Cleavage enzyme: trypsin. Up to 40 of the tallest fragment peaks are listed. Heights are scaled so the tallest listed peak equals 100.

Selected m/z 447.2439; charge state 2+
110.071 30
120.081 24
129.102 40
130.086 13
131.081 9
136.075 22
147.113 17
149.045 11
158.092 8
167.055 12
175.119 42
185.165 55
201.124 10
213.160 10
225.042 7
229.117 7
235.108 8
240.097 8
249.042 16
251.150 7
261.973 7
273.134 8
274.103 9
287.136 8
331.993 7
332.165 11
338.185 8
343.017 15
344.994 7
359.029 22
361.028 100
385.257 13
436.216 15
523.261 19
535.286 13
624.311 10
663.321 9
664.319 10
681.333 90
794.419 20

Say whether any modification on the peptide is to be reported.
No modification to report.

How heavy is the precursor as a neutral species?
By the relation M = (m/z − 1.00728) × 2, M is 892.473 Da.

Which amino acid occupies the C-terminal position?
R = arginine.

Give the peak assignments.
immonium Y	136.08
y1-NH3	158.09
y1	175.12
a2	185.17
b2	213.16
int(GTGA)	287.14
y7-H2O^2	332.17
y5	523.26
y6	624.31
y7-H2O	663.32
y7	681.33
y8	794.42

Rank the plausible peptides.
VLGTGAYGR
Est. probability: 0.99

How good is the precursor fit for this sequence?
From the calculated m/z, 447.2456, an error of -3.8 ppm follows.